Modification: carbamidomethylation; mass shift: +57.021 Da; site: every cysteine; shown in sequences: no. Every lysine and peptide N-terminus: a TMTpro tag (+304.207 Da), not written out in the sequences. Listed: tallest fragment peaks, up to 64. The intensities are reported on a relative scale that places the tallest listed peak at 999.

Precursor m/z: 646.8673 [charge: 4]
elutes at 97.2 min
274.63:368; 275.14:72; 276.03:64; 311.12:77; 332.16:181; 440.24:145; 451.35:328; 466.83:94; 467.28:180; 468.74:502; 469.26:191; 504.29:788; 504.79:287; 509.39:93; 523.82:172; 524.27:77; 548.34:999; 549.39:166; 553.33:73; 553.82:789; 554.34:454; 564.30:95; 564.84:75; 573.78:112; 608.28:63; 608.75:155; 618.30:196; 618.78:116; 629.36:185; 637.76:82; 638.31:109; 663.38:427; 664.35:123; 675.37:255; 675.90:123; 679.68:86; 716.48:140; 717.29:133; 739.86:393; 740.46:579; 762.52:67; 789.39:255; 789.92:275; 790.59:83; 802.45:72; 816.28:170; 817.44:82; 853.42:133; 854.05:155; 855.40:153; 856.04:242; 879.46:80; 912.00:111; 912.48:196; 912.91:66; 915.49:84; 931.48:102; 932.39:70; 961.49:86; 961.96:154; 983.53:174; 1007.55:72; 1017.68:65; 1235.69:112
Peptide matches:
1) LAGLGYGAVEPYDVLVDPK	99%
PTMs: only the fixed ones
Theoretical neutral mass: 2583.4445 Da
Explained intensity: 55%
Bonds covered: 11 of 18
Observed mass: 2583.440 Da
Fragment annotation: 451.35 -> y1, 548.34 -> y2, 274.63 -> y2²⁺, 663.38 -> y3, 332.16 -> y3²⁺, 762.52 -> y4, 675.37 -> y9²⁺, 739.86 -> y10²⁺, 789.92 -> y11²⁺, 853.42 -> y13²⁺, 716.48 -> b5, 879.46 -> b6, 468.74 -> b7²⁺, 1007.55 -> b8, 504.29 -> b8²⁺, 553.82 -> b9²⁺, 1235.69 -> b10, 618.30 -> b10²⁺, 855.40 -> b14²⁺, 912.48 -> b15²⁺, 961.96 -> b16²⁺, 549.39 -> y2+i, 664.35 -> y3+i

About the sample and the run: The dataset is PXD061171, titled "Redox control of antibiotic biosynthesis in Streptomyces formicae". Sample: Streptomyces formicae. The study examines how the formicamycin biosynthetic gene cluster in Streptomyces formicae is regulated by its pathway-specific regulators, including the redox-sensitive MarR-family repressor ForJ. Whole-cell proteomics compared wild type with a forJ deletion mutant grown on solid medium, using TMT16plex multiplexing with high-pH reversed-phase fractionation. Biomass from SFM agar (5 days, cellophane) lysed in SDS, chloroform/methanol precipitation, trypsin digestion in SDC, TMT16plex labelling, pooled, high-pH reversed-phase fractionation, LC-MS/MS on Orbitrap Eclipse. Conditions of this sample: material: whole-cell biomass; medium: SFM agar; time: 5 days growth. Proteins were cut into peptides with trypsin. Instrument: Orbitrap Eclipse, CID. The fragment scans are low resolution (about ±0.5 m/z).